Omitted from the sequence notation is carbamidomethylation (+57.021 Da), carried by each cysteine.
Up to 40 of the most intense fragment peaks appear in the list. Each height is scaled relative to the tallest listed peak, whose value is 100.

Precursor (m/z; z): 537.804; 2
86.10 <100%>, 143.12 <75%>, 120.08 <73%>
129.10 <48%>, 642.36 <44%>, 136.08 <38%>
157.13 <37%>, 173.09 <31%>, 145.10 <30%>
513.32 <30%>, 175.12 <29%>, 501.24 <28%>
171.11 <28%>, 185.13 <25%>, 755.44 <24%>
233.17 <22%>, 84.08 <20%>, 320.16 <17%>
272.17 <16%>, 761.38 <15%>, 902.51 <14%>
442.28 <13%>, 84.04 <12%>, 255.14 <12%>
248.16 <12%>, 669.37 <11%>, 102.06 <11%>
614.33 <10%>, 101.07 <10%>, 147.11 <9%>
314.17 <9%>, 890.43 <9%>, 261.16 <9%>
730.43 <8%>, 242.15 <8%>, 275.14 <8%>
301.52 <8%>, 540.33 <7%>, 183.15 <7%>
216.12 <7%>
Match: TAFLEAAVPR
ID confidence: confident
Other candidates: none
Modified residues: none; Elemental formula: C49H79N13O14; Theoretical neutral mass: 1073.5869 Da; Intensity explained: 66%; Neutral mass: 1073.593 Da
Ions assigned:
86.10 <100%> "immonium L/I", 143.12 <75%> "internal AV-CO", 120.08 <73%> "immonium F"
129.10 <48%> "n/a", 642.36 <44%> "y6", 136.08 <38%> "n/a"
157.13 <37%> "n/a", 173.09 <31%> "b2", 145.10 <30%> "a2"
513.32 <30%> "y5", 175.12 <29%> "y1", 501.24 <28%> "n/a"
171.11 <28%> "internal AV", 185.13 <25%> "n/a", 755.44 <24%> "y7"
233.17 <22%> "internal FL-CO", 84.08 <20%> "n/a", 320.16 <17%> "b3"
272.17 <16%> "y2", 761.38 <15%> "n/a", 902.51 <14%> "y8"
442.28 <13%> "y4", 84.04 <12%> "immonium E-H2O", 255.14 <12%> "y2-NH3"
248.16 <12%> "n/a", 669.37 <11%> "n/a", 102.06 <11%> "immonium E"
614.33 <10%> "n/a", 101.07 <10%> "n/a", 147.11 <9%> "n/a"
314.17 <9%> "internal LEA", 890.43 <9%> "n/a", 261.16 <9%> "internal FL"
730.43 <8%> "n/a", 242.15 <8%> "internal AAV", 275.14 <8%> "n/a"
301.52 <8%> "n/a", 540.33 <7%> "n/a", 183.15 <7%> "n/a"
216.12 <7%> "n/a"

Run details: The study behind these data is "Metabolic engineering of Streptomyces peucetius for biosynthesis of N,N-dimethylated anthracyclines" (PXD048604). Species of origin: Streptomyces peucetius subsp. caesius. Enzymatic digestion was performed using trypsin. The instrument in this experiment was Q Exactive HF; ions were fragmented by HCD.